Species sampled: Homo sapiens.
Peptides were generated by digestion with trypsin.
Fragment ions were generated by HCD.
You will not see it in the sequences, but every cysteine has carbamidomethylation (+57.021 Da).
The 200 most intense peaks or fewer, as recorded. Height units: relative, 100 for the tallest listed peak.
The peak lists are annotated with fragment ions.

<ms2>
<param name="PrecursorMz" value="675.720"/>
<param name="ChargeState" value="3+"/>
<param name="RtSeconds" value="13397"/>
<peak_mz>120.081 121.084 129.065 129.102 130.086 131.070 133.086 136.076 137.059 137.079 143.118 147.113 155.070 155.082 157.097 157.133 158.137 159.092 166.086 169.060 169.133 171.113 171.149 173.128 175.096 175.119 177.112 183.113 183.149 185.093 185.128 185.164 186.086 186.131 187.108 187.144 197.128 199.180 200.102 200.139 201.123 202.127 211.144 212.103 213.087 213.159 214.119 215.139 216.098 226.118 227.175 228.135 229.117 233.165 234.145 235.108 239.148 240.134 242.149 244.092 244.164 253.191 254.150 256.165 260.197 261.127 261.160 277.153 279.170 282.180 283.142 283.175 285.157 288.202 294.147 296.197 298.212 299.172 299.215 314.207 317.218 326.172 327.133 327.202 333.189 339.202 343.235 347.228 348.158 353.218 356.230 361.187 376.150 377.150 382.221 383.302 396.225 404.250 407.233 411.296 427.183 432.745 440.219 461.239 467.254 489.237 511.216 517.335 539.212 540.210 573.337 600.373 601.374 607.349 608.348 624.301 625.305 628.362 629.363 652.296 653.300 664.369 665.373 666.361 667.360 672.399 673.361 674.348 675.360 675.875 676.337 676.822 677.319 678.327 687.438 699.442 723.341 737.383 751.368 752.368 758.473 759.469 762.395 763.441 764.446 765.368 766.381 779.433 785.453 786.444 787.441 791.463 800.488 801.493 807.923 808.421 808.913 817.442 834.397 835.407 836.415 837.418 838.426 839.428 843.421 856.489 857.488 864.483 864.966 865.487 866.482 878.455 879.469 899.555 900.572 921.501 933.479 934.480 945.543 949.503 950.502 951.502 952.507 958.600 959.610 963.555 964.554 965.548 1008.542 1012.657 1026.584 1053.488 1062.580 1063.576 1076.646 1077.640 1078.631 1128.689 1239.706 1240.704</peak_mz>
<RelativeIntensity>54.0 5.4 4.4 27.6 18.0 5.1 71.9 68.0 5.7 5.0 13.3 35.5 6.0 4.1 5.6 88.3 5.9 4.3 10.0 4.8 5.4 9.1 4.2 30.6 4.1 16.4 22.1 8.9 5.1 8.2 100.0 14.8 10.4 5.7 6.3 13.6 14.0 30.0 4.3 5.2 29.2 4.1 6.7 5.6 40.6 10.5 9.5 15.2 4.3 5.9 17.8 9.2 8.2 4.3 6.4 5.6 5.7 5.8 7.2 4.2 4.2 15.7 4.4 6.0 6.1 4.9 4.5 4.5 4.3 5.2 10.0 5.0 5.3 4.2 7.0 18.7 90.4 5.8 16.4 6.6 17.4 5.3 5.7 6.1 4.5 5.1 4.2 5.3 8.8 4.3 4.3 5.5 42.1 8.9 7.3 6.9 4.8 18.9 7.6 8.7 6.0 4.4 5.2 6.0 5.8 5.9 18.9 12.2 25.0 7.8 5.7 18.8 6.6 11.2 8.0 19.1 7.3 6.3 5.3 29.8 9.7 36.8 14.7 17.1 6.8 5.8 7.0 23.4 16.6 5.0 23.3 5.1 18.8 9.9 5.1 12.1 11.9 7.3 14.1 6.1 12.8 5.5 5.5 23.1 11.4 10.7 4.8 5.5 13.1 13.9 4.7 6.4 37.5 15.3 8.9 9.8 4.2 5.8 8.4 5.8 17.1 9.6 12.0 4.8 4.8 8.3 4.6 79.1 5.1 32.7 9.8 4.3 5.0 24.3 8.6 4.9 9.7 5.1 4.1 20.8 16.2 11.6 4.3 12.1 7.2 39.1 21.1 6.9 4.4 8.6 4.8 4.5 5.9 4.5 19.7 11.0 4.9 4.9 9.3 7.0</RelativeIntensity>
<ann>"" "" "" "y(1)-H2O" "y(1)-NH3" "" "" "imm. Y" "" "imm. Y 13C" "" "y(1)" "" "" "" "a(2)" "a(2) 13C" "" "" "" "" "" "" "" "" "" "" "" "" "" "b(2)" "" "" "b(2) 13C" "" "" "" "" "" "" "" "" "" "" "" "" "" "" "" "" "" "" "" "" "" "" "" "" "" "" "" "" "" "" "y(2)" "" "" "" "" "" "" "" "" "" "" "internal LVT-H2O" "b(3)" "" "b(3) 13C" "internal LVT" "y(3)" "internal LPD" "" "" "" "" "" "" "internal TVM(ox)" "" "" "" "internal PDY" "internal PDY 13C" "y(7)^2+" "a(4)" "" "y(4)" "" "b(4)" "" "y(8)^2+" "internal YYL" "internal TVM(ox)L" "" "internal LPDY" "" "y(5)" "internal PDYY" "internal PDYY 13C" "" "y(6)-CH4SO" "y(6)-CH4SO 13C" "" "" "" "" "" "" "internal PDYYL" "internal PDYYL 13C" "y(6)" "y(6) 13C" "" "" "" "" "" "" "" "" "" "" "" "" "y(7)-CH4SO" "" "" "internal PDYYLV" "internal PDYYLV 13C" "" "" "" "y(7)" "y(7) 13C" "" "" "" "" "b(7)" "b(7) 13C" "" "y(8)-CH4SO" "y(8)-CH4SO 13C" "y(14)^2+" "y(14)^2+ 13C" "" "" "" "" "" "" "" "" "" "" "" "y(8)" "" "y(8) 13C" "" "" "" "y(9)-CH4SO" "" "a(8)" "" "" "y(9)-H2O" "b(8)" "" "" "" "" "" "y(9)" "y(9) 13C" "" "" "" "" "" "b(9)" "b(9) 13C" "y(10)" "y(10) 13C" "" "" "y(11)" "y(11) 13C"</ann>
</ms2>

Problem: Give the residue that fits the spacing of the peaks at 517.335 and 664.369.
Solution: The two peaks differ by 147.034; this matches methionine (M) with oxidation, residue mass 147.035.

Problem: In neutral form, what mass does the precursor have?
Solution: 2024.138 Da; that is (m/z − 1.00728) times 3.

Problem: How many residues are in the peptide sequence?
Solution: The peptide has 18 residues.

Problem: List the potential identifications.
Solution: ALLLPDYYLVTVM(ox)LSGIK
Match probability: 99%
Looks chimeric with: GPQLAAQNLGISLANLLLSK (3+, m/z 674.40): 155.08 b(2) | 234.15 y(2) | 283.14 b(3) | 347.23 y(3) | 396.23 b(4) | 687.44 y(6) | 758.47 y(7) | 950.50 b(10)